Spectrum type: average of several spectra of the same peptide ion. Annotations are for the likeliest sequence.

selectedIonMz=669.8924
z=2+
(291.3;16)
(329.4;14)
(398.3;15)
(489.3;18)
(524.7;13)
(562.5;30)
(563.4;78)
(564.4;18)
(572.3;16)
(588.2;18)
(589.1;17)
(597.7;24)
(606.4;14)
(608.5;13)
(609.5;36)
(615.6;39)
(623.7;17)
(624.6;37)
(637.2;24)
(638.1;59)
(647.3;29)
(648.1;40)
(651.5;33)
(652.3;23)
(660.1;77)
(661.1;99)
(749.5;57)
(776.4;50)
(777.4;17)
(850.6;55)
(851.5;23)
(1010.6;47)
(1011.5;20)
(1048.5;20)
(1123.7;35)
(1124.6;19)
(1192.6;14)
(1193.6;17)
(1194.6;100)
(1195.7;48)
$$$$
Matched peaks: 291.3: y(1) +K[+144.1021], 563.4: y(2) +K[+144.1021], 749.5: y(4) +GE, 850.6: y(5) +T, 1010.6: y(6) +C[+57.0215], 1123.7: y(7) +L, 562.5: y(7)^2+, 329.4: b(2) +[+144.1021]-AL, 489.3: b(3) +C[+57.0215], 647.3: b(5) +TG, 776.4: b(6) +E, 1048.5: b(7) +K[+144.1021], 572.3: b(4)-H2O, 661.1: precursor-H2O^2+, 564.4: y(2) 13C, 777.4: b(6) 13C, 851.5: y(5) 13C, 1011.5: y(6) 13C, 1124.6: y(7) 13C
Top hit: [+144.1021]-ALC[+57.0215]TGEK[+144.1021]K[+144.1021]
Est. probability: 0.99
Mods: an iTRAQ 4-plex tag on the N-terminus, carbamidomethylation on C3, an iTRAQ 4-plex tag on K7 and an iTRAQ 4-plex tag on K8
Molecular formula: C49[13C]9H103N14[15N]3O16S
Calculated mass: 1337.7702 Da
Bonds covered: 7 of 7
Residues whose order the peaks leave open: none

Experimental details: Material from Arabidopsis thaliana was analysed. Fragmentation type: CID. The fragment scans are low resolution (about ±0.5 m/z).